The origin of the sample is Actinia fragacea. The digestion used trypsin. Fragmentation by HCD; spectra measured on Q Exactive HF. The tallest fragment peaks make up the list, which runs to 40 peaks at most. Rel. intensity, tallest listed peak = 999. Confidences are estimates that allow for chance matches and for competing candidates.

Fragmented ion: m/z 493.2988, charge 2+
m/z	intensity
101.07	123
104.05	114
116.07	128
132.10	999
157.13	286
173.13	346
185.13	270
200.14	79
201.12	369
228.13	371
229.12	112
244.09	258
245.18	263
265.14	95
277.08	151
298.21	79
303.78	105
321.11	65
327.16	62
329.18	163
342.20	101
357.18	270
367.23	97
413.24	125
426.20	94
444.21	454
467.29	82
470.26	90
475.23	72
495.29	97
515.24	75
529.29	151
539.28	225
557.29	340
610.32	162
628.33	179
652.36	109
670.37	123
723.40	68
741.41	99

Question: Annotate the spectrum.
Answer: {"132.10": "y1", "444.21": "b4", "201.12": "b2", "173.13": "a2", "557.29": "b5", "157.13": "int. IA-28", "185.13": "int. IA", "357.18": "int. LQD", "245.18": "y2", "244.09": "int. QD", "539.28": "b5-18", "329.18": "b3", "529.29": "a5", "413.24": "int. DIIA", "101.07": "immonium Q", "670.37": "b6", "229.12": "int. DI", "652.36": "b6-18", "342.20": "int. DII", "741.41": "b7", "426.20": "b4-18", "470.26": "int. LQDI", "298.21": "y3-18", "723.40": "b7-18"}

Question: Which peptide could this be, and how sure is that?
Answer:
1) SLQDIIAIL 0.99

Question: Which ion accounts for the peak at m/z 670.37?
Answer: The peak at m/z 670.37 belongs to b6, i.e. the first 6 residues (SLQDII), charge 1+.

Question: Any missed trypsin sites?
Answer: It has none.